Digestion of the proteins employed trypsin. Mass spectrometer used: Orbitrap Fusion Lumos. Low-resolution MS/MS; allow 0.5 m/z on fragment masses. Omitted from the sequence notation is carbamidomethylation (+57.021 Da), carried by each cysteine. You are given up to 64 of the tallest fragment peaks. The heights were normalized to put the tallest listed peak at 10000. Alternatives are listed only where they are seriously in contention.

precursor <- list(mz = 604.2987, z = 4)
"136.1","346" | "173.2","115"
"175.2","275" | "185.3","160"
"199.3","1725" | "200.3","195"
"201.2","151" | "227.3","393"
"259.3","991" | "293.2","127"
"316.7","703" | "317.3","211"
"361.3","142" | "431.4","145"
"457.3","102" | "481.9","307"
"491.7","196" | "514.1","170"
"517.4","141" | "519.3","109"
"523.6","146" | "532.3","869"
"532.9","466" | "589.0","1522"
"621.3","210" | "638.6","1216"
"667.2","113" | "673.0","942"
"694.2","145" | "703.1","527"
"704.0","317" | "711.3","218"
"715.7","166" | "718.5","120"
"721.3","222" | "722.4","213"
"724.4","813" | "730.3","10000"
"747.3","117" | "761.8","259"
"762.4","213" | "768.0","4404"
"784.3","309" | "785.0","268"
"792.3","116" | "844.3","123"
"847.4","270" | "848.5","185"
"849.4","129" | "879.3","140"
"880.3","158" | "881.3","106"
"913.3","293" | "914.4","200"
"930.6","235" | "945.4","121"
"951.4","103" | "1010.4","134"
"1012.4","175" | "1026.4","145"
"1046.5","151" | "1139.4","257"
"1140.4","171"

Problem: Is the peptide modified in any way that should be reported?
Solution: Modifications to report: none.

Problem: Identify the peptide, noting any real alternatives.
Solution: LLGDRYEYEVITTNDDRWR - very high

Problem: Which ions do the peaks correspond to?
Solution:
730.3 → y17^3
768.0 → y18^3
199.3 → a2
589.0 → y9^2
638.6 → y10^2
259.3 → y3^2
673.0 → y15^3
532.3 → y8^2
724.4 → y17-H2O^3 or y17-NH3^3
316.7 → y4^2
703.1 → y11^2
227.3 → b2
136.1 → Imm-Y
784.3 → y12^2
481.9 → y7^2
175.2 → y1
847.4 → b7
1139.4 → b9
930.6 → y14^2
711.3 → y16^3
848.5 → b7 isotope
1140.4 → b9 isotope